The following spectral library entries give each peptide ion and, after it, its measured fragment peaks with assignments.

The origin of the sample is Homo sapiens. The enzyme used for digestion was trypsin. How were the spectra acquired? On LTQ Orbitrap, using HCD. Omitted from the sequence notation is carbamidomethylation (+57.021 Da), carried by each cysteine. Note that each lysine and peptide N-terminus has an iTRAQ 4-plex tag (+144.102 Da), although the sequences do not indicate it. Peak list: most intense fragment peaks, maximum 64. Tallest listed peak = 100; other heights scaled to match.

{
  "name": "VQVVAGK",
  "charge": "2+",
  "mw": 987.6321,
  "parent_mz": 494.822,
  "mass": [419.273, 518.341, 291.214, 348.235, 617.409, 471.304, 145.108, 372.235, 378.249, 404.298, 745.468, 728.442, 515.330, 489.281, 844.536, 101.088, 632.409, 533.340, 443.309, 570.373, 731.367, 184.072, 244.177, 602.322, 844.453, 175.119, 508.217, 486.313, 402.246, 641.410, 127.050, 443.237, 260.138, 727.460, 469.253, 510.234, 139.050, 482.239, 246.193, 183.113, 388.269, 405.258, 488.301, 167.045, 458.272, 295.104, 216.182, 531.289, 100.084, 182.129, 138.091, 228.182, 158.092, 376.246, 630.351, 228.134, 185.056, 142.086, 359.204, 487.273, 492.223, 781.348, 506.307, 483.302],
  "height": [100, 79, 79, 66, 41, 36, 35, 31, 30, 28, 26, 23, 21, 19, 18, 16, 15, 13, 13, 13, 11, 11, 10, 9, 9, 8, 8, 8, 8, 7, 7, 7, 7, 6, 6, 6, 6, 6, 6, 6, 6, 6, 5, 5, 5, 5, 5, 5, 5, 5, 4, 4, 4, 4, 4, 4, 4, 4, 4, 4, 4, 4, 4, 3],
  "label": ["y3", "y4", "y1", "y2", "y5", "b3", "cleaved tag", "b2", "", "", "y6", "y6-NH3", "", "", "", "", "", "", "a3", "b4", "", "", "b1", "", "", "", "", "p-NH3²⁺", "y3-NH3", "b5", "", "", "", "", "", "", "", "", "", "", "", "", "", "", "", "", "a1", "", "", "", "", "", "", "", "", "int(QV)", "", "", "", "", "", "", "", ""]
}
Reliability: 99%

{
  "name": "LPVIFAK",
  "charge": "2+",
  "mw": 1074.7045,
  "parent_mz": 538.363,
  "mass": [818.527, 509.322, 291.216, 362.254, 622.407, 145.112, 283.047, 281.051, 169.133, 477.279, 454.316, 120.081, 197.128, 103.054, 534.279, 145.107, 721.473, 301.058, 931.611, 258.196, 624.347, 167.093, 101.087, 633.347, 299.061, 230.201, 402.247, 310.212, 404.298, 246.196, 417.035, 111.044, 477.317, 110.071, 328.963, 151.024, 420.258, 438.283, 567.400, 133.085, 426.322, 149.044, 423.246, 136.076, 130.065, 228.185, 133.014, 343.014, 326.965, 388.268, 392.263, 474.285, 346.974, 132.080, 616.343, 348.237, 931.487, 390.283, 429.284, 784.415, 292.178, 506.285, 233.164, 137.059],
  "height": [100, 99, 92, 71, 61, 37, 28, 27, 27, 25, 25, 24, 22, 15, 15, 15, 14, 12, 11, 11, 10, 9, 9, 9, 9, 9, 8, 8, 8, 8, 7, 7, 6, 6, 6, 6, 6, 5, 5, 5, 5, 5, 5, 5, 4, 4, 4, 4, 4, 4, 4, 4, 3, 3, 3, 3, 3, 3, 3, 3, 3, 3, 3, 3],
  "label": ["y6", "y3", "y1", "y2", "y4", "", "", "", "int(PV-CO)", "", "b3", "immonium F", "int(PV)", "", "", "", "y5", "", "", "b1", "", "", "", "", "", "a1", "", "int(PVI)", "", "", "", "", "", "", "", "", "", "", "b4", "", "a3", "", "", "", "", "", "", "", "", "", "", "", "", "", "", "", "", "", "", "", "", "", "", ""]
}
Reliability: 90%

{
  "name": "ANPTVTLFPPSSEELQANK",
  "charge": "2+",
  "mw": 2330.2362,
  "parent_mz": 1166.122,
  "mass": [138.055, 710.395, 487.263, 171.076, 291.215, 510.278, 143.081, 442.240, 725.390, 476.294, 600.344, 126.055, 609.349, 121.028, 145.108, 627.357, 144.065, 330.188, 528.288, 148.889, 823.482, 136.075, 644.354, 120.080, 169.133, 657.368, 127.086, 168.065, 155.081, 572.350, 405.257, 268.128, 216.145, 101.087, 175.118, 195.076, 427.241, 430.242, 348.235, 728.406, 404.188, 158.092, 139.086, 195.112, 331.173, 240.097, 167.081, 204.087, 474.230, 446.271, 717.434, 303.177, 422.254, 188.102, 185.092, 226.118, 402.245, 604.350, 560.315, 202.130, 380.191, 453.251, 544.284, 141.102],
  "height": [100, 42, 40, 38, 36, 33, 28, 26, 25, 24, 24, 21, 21, 21, 19, 18, 17, 17, 16, 15, 14, 14, 14, 14, 14, 13, 13, 13, 13, 12, 11, 11, 11, 11, 11, 11, 10, 10, 10, 9, 9, 9, 8, 8, 8, 8, 8, 8, 8, 8, 8, 8, 7, 7, 7, 7, 7, 7, 7, 7, 7, 7, 7, 7],
  "label": ["", "b6-H2O", "", "", "y1", "b4-H2O", "", "", "", "y3", "", "", "b5-H2O", "", "cleaved tag", "b5", "", "b2", "b4", "", "b7-H2O", "", "", "immonium F", "", "", "", "", "", "", "y2", "", "b1", "", "", "", "b3", "", "", "b6", "", "", "", "", "", "", "", "", "", "", "y5", "", "", "", "", "", "", "y4", "", "", "", "", "", ""]
}
Reliability: 99%

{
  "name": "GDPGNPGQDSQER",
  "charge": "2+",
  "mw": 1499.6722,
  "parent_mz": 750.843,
  "mass": [317.158, 519.252, 585.275, 245.174, 202.130, 202.132, 916.411, 174.132, 742.344, 174.139, 634.279, 738.376, 471.231, 552.311, 291.216, 175.119, 378.247, 155.081, 766.371, 1184.528, 719.355, 557.280, 619.282, 398.166, 145.107, 101.088, 269.124, 819.358, 465.280, 647.275, 637.292, 388.195, 580.306, 736.362, 728.362, 475.229, 762.336, 252.098, 616.269, 360.200, 158.092, 283.140, 145.113, 235.071, 665.285, 540.254, 458.709, 733.353, 501.242, 457.216, 432.220, 232.140, 502.226, 453.220, 741.847, 718.349, 532.247, 414.210, 316.156, 682.324, 406.171, 592.768, 746.348, 617.254],
  "height": [100, 45, 29, 24, 13, 13, 10, 7, 6, 6, 6, 6, 6, 5, 5, 5, 5, 4, 4, 4, 4, 4, 4, 3, 3, 3, 3, 3, 3, 3, 3, 3, 3, 3, 3, 3, 3, 3, 3, 3, 2, 2, 2, 2, 2, 2, 2, 2, 2, 2, 2, 2, 2, 2, 2, 2, 2, 2, 2, 2, 2, 2, 2, 2],
  "label": ["b2", "y4", "b5", "", "b1", "", "y8", "", "", "", "y5", "", "b4", "", "", "y1", "", "int(PG)", "", "y11", "", "a5", "", "int(PGQD)", "", "", "int(PGN)", "y7", "", "", "", "", "", "", "", "", "y6", "", "y5-H2O", "", "y1-NH3", "int(PGQ)", "", "", "", "", "y8²⁺", "", "y4-H2O", "", "y3", "", "y4-NH3", "b4-H2O", "", "", "", "b3", "", "b6", "", "y11²⁺", "", "y5-NH3"]
}
Reliability: 99%

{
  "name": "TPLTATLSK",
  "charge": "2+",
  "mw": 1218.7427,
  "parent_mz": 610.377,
  "mass": [378.246, 218.161, 291.214, 592.378, 764.462, 145.109, 491.330, 663.415, 974.599, 601.373, 101.088, 246.156, 456.293, 183.149, 402.246, 294.181, 211.144, 539.330, 588.365, 120.081, 355.070, 428.298, 1075.649, 659.345, 196.079, 432.221, 388.268, 478.798, 246.192, 600.870, 574.362, 466.265, 588.311, 100.084, 360.236, 600.367, 711.415, 312.191, 477.277, 171.076, 103.054, 510.268, 657.342, 266.998, 956.585, 746.451, 348.237, 534.298, 281.050, 487.802, 605.335, 362.252, 268.978, 628.378, 531.291, 100.080, 877.546, 285.009, 228.182, 221.084, 579.352, 561.340, 173.520, 136.075],
  "height": [100, 67, 64, 55, 46, 45, 44, 40, 35, 29, 26, 21, 20, 16, 14, 11, 10, 9, 9, 9, 9, 8, 8, 8, 7, 7, 7, 7, 7, 6, 6, 6, 6, 6, 6, 6, 6, 6, 6, 5, 5, 5, 5, 5, 5, 5, 4, 4, 4, 4, 4, 4, 4, 4, 4, 4, 4, 4, 4, 4, 4, 4, 3, 3],
  "label": ["y2", "a1", "y1", "y4", "y6", "cleaved tag", "y3", "y5", "y8", "p-H2O²⁺", "", "b1", "b3", "int(PL-CO)", "", "int(PLT-H2O)", "int(PL)", "b4-H2O", "", "", "", "a3", "", "", "", "", "", "y8-H2O²⁺", "", "", "y4-H2O", "", "", "", "y2-H2O", "", "b6-H2O", "int(PLT)", "", "", "", "", "", "", "y8-H2O", "y6-H2O", "", "", "", "y8²⁺", "", "", "", "b5", "", "", "y7", "", "", "", "", "", "", ""]
}
Reliability: 99%